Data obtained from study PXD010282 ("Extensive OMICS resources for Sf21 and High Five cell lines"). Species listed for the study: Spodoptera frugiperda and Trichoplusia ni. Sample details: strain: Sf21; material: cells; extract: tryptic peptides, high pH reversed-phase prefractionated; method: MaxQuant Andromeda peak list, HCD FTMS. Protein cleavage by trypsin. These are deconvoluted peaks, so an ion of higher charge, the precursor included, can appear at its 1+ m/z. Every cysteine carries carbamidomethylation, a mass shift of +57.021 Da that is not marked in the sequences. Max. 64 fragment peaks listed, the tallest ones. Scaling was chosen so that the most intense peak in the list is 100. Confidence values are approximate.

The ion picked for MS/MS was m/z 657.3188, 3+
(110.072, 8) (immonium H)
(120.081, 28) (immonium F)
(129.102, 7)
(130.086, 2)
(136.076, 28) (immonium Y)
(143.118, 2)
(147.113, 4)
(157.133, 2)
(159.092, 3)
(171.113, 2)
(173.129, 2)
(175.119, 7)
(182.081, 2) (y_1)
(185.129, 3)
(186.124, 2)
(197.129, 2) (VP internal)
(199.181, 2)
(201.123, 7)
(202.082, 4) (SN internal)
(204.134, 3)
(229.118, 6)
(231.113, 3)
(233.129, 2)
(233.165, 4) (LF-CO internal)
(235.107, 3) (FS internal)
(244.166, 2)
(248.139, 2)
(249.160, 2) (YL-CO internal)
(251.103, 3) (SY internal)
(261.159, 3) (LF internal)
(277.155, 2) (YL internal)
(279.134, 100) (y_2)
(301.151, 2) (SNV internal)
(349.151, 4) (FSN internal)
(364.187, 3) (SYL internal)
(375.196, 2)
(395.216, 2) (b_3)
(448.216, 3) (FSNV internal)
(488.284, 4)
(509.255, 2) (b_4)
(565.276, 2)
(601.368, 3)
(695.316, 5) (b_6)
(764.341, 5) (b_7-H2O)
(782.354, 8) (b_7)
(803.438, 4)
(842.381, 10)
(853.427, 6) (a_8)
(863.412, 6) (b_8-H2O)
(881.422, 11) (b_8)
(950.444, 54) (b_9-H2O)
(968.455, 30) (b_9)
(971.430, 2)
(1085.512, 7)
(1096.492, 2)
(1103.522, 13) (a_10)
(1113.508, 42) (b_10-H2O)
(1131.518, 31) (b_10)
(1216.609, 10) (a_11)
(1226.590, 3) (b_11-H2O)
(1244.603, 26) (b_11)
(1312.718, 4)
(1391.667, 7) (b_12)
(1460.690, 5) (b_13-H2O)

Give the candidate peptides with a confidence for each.
RTHNGESVSYLFSNVPY [firm, 99%]